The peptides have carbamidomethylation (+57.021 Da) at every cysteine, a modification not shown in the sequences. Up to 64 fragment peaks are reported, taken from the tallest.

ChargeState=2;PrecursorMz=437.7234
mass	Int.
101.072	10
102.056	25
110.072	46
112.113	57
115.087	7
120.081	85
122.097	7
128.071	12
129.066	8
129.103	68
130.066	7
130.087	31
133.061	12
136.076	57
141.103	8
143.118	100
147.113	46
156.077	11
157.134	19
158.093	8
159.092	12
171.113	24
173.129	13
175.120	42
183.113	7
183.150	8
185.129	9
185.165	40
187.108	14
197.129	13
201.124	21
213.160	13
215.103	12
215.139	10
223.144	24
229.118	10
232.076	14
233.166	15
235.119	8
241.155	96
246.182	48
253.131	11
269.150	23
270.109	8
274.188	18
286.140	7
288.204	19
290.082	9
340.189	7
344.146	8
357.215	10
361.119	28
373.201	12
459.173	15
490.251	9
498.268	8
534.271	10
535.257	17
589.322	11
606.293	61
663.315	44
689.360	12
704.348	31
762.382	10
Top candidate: [Delta:H(2)C(2)]-ELACEVK (probable)
Mods: an acetaldehyde adduct on the N-terminus
Calculated monoisotopic mass: 873.4266 Da
Explained intensity: 32%
Bond coverage: 4 of 6
Neutral mass: 873.432 Da
Stretches of unproven order: E1-L2, C4-E5
Peak assignments:
102.056 immonium E
128.071 a1
129.103 y1-H2O
130.087 y1-NH3
147.113 y1
241.155 a2
246.182 y2
269.150 b2
340.189 b3
357.215 y3-H2O
361.119 int. ACE
535.257 y4
606.293 y5

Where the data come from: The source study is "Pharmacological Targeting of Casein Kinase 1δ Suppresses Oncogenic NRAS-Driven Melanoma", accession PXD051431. The sample comes from Homo sapiens. Cleavage enzyme: trypsin. Instrument = Q Exactive; fragmentation = HCD.